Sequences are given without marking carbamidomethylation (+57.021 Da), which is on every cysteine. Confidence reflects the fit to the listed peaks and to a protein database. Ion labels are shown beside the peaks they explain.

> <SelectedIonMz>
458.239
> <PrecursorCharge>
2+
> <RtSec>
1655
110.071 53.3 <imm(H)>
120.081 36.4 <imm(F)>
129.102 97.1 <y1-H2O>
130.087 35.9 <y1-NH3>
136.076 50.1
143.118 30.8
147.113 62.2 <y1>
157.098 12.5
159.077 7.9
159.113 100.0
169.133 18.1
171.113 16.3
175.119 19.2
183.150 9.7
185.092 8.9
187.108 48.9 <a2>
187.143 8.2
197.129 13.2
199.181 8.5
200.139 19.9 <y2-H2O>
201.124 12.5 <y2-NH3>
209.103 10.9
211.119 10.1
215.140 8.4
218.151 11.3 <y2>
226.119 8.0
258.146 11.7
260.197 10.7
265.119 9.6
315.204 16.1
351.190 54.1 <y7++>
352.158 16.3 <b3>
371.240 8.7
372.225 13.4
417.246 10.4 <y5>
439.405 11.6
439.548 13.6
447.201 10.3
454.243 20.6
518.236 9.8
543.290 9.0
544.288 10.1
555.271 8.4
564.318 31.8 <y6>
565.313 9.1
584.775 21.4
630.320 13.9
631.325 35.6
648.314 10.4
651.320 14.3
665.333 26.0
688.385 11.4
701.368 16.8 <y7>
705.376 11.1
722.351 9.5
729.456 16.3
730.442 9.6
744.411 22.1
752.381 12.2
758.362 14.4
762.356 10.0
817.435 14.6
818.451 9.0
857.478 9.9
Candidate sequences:
1) DVHFAGAAK, 99%
Molecular formula: C41H62N12O12
Calculated mass: 914.4610 Da
Intensity explained: 39%
Cleavages seen: 5 of 8
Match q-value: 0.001
Precursor neutral mass: 914.463 Da
Order not shown by the fragments: D1-V2, A5-A7

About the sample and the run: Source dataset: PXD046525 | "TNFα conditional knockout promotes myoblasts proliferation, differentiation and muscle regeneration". Taxon: Mus musculus. Sample details: material: primary myoblasts; genotype: floxed control (Tnf flox); time: 2 days differentiation; extract: cytoplasmic protein fraction. The digesting enzyme was trypsin. MS instrument: Orbitrap Exploris 480 | fragmentation: HCD.